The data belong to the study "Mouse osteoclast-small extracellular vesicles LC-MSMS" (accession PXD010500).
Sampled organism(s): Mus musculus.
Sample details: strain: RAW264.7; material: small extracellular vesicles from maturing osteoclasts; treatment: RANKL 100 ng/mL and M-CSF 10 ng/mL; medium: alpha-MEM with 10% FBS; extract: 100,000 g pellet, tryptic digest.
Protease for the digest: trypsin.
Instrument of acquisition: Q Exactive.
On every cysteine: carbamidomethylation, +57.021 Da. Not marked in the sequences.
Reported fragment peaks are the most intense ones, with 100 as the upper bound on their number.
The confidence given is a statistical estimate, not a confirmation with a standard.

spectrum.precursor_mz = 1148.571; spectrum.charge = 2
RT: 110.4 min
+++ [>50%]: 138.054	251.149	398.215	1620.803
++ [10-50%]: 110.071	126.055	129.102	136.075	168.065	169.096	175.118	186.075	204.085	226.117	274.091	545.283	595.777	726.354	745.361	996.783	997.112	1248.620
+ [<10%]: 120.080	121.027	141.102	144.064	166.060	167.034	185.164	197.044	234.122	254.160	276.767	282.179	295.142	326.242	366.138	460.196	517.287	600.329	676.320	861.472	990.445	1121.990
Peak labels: 175.118 y1, 1248.620 y11, 1620.803 y15, 251.149 b2, 398.215 b3, 545.283 b4, 676.320 b5, 517.287 a4, 282.179 internal-APL, 110.071 imm H, 120.080 imm F, 136.075 imm Y
First choice: LHFFMPGFAPLTAQGSQQYR [90%]
Modified residues: none | Formula: C107H154N28O27S | Monoisotopic mass: 2295.1259 Da | Backbone bonds with an ion: 6 of 19 | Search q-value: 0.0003 | Protein match: Tubulin beta-1 chain (Tubb1, A2AQ07) | Protein positions: 263-282 | Observed mass: 2295.127 Da | Residues the ladder does not order: L1-H2, P6-A9, P10-Y19